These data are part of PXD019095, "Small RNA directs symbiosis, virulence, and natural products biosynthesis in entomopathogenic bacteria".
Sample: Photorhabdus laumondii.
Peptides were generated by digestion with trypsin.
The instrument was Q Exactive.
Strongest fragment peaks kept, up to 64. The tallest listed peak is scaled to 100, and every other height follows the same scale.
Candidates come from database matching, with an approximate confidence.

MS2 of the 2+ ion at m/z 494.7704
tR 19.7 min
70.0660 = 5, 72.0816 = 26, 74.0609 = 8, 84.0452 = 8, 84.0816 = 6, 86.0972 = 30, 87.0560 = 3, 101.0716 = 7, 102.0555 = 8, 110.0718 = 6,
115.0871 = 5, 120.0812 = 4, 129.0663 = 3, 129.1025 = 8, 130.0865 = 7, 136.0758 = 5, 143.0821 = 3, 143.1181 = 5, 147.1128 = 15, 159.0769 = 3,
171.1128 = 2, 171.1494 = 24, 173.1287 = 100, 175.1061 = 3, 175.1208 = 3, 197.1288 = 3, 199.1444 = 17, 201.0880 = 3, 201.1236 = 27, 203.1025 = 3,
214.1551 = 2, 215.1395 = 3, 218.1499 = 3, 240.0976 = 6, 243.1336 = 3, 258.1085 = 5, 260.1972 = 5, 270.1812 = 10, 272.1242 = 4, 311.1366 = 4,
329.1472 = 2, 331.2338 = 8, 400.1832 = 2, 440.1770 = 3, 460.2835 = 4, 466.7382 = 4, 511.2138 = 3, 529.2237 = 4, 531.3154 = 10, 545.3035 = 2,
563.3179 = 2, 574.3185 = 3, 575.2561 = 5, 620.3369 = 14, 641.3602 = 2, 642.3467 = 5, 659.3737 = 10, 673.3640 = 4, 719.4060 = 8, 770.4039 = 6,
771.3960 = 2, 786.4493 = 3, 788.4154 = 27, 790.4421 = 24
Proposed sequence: SLEQAEAIK
Confidence: 0.99
Runners-up: nothing close
Theoretical neutral mass: 987.5237 Da; Precursor mass error: +2.6 ppm; Cleavages seen: 6 of 8; Protein: Iron-sulfur cluster assembly scaffold protein IscU (iscU, A0A6L9JPB8); Neutral mass: 987.526 Da
What each peak is:
ion	m/z
y1	147.1128
y2	260.1972
y3	331.2338
y5	531.3154
y6	659.3737
y7	788.4154
b2	201.1236
y1-H2O	129.1025
y1-NH3	130.0865
y6-H2O	641.3602
y6-NH3	642.3467
y7-H2O	770.4039
y7-NH3	771.3960
a2	173.1287
internal AE	201.0880
internal LE-CO	215.1395
internal EQ-H2O	240.0976
internal LE	243.1336
internal EQ	258.1085
internal AEA	272.1242
internal EQA-H2O	311.1366
internal EQA	329.1472
internal QAEA	400.1832
imm. E-H2O	84.0452
imm. K-NH3	84.0816
imm. L/I	86.0972
imm. Q	101.0716
imm. E	102.0555
Another precursor seems to contribute: VVAVGTTSVR/2 at m/z 494.79, with y1 175.1208, b2 199.1444, b3 270.1812, y5 563.3179, y6 620.3369, y7 719.4060, y8 790.4421